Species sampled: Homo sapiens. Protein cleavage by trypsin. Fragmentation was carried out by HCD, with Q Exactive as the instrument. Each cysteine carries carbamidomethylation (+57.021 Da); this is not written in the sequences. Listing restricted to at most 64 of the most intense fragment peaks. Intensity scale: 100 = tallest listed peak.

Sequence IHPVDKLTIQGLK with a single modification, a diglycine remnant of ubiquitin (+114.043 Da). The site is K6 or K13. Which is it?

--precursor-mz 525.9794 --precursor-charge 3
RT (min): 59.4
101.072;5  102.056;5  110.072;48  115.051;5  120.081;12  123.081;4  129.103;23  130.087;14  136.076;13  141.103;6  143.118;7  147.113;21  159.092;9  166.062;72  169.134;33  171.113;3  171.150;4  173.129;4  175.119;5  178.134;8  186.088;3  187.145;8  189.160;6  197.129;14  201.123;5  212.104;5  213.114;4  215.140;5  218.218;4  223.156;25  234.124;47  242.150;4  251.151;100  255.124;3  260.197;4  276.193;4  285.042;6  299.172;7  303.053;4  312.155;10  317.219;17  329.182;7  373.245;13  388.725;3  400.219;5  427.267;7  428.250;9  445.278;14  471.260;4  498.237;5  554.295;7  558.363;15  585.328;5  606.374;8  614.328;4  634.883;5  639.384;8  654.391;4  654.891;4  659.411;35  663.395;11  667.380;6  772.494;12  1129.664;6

The modification is assigned to K6: IHPVDK(+114.04)LTIQGLK. K6 accounts for y1 at 147.113, y3 at 317.219 and y6 at 659.411, which K13 cannot do.

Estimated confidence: 99%
Peak assignments:
147.113 → y1
260.197 → y2
317.219 → y3
445.278 → y4
558.363 → y5
659.411 → y6
772.494 → y7
1129.664 → y9
663.395 → y11++
251.151 → b2
129.103 → y1-H2O
130.087 → y1-NH3
427.267 → y4-H2O
428.250 → y4-NH3
654.391 → y11-H2O++
223.156 → a2
143.118 → int GL-CO
169.134 → int PV-CO
171.113 → int GL
186.088 → int QG
187.145 → int LT-CO
197.129 → int PV
215.140 → int LT
242.150 → int IQ
299.172 → int IQG
312.155 → int PVD
400.219 → int TIQG
471.260 → int DK(+114.04)L
554.295 → int PVDK(+114.04)
667.380 → int PVDK(+114.04)L
101.072 → immonium Q
110.072 → immonium H
654.891 → y11-H2O++ M+1